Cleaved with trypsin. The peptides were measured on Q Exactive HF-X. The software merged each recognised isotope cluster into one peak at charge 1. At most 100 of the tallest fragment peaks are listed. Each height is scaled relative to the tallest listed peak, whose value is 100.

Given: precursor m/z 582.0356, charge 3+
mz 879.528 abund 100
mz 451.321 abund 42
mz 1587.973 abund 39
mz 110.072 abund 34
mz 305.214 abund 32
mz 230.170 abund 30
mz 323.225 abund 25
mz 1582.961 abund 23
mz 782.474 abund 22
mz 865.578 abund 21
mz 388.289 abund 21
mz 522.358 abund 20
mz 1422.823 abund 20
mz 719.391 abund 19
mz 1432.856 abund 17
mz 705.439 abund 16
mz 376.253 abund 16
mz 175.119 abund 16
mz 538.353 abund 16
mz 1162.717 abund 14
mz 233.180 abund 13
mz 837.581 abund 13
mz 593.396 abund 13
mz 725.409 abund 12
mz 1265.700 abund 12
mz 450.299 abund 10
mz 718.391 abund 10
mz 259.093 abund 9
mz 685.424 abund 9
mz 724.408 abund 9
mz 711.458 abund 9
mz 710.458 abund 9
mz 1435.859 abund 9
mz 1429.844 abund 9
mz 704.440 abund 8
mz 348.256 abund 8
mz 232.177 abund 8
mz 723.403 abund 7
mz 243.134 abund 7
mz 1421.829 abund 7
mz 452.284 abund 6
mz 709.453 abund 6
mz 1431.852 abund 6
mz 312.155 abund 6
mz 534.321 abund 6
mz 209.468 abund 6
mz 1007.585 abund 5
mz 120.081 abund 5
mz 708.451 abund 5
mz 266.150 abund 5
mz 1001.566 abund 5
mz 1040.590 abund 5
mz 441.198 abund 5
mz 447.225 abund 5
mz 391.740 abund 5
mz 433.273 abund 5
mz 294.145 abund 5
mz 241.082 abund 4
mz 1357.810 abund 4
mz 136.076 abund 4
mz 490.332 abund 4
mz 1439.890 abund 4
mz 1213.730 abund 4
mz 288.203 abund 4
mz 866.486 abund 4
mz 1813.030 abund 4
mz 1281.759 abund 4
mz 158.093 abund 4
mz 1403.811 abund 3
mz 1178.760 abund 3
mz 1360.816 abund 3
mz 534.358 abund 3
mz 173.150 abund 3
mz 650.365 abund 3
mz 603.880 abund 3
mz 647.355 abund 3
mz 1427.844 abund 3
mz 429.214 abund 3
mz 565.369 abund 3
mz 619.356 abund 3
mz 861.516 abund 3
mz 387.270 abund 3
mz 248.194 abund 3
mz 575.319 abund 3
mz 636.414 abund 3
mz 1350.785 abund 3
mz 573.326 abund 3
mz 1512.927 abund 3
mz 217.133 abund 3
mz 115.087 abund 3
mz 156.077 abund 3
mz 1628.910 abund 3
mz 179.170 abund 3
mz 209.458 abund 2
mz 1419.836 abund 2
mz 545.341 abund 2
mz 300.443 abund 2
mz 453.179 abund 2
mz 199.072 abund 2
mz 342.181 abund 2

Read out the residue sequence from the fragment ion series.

The neutral mass calculated from the precursor m/z 582.0356 and charge 3+ is 1743.085 Da.

Take water plus a proton (19.018) as the start and read the y series from the C-terminus:
y1 451.321: +432.303 = K(+304.21)
y2 538.353: +87.032 = S
y3 685.424: +147.071 = F
y4 782.474: +97.050 = P
y5 879.528: +97.054 = P
Gap from the last y ion to MH+: 864.56 = a gap that may be K(+304.21) + Q, after taking off the terminal +304.21 (this step gives no order)

In the b series, reading runs from the N-terminus and begins at a proton (1.007):
b1 376.253: +375.246 = A with the terminal +304.21
b2 433.273: +57.020 = G
b3 865.578: +432.305 = K(+304.21)

The matching sequence is (+304.21)-AGK(+304.21)PPFSK(+304.21), which has a calculated mass of 1743.086 Da.

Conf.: 99%
Explained peaks:
120.081,imm. F
305.214,cleaved tag
342.181,internal-PPF
348.256,a1
376.253,b1
391.740,y4²⁺
429.214,internal-PPFS
433.273,b2
451.321,y1
538.353,y2
603.880,b6²⁺
685.424,y3
782.474,y4
837.581,a3
861.516,y5-H2O
865.578,b3
879.528,y5